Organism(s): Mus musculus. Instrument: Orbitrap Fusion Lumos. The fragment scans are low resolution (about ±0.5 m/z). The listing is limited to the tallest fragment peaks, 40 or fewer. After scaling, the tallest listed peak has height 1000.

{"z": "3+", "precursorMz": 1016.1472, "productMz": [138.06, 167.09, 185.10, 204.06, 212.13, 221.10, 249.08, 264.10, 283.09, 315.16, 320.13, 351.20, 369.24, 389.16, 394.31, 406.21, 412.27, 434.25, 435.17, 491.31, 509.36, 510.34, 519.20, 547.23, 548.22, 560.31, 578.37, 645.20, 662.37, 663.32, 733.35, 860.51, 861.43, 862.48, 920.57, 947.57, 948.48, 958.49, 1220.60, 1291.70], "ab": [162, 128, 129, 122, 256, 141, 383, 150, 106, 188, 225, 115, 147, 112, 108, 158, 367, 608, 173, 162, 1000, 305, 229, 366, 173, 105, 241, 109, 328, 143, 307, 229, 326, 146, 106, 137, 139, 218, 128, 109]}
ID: [Dehydrated]-EHANIDAQSGSQAPNPSTTISPGKS[Phospho]PPPAK (95%)
Theoretical neutral mass: 3045.4193 Da | Intensity explained: 76% | Bond coverage: 12 of 29 | Organism: Mus musculus | Order not fixed by the main ion series: E1-H2, Q8-S9, G10-A13, P14-S21, P22-S25, P28-K30
Peak identities: 315.16 -> y_3; 412.27 -> y_4; 509.36 -> y_5; 958.49 -> y_9; 249.08 -> b_2; 320.13 -> b_3; 434.25 -> b_4; 547.23 -> b_5; 662.37 -> b_6; 733.35 -> b_7; 948.48 -> b_9; 1291.70 -> b_13; 491.31 -> y_5-H2O; 578.37 -> y_6-H3PO4; 860.51 -> y_9-H3PO4; 947.57 -> y_10-H3PO4; 645.20 -> b_6-NH3; 221.10 -> a_2; 406.21 -> a_4; 861.43 -> y_8 or b_8; 1220.60 -> b_12 or b_25-H3PO4(2+); 435.17 -> b_4 13C; 510.34 -> y_5 13C; 548.22 -> b_5 13C; 663.32 -> b_6 13C